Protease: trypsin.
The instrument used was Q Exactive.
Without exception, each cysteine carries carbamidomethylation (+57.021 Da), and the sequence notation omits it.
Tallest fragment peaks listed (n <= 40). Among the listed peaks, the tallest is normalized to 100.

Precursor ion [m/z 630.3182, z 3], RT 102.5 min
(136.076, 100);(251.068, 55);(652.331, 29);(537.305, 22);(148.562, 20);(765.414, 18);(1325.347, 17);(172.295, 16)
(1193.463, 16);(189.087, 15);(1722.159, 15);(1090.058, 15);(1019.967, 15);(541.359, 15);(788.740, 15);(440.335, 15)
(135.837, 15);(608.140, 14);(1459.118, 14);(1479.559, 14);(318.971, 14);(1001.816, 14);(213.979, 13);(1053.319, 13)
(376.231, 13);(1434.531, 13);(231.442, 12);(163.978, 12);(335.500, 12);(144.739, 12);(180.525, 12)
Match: TSIVDM[+15.9949]AYNLIDSGFVK
ID confidence: 90%
Calculated mass: 1887.9288 Da | Precursor mass error: +2.1 ppm | Matched intensity: 31% | Cleavages seen: 4 of 16 | Observed mass: 1887.933 Da
Peak labels: 537.305 = y5 | 652.331 = y6 | 765.414 = y7 | 189.087 = b2 | 136.076 = imm(Y)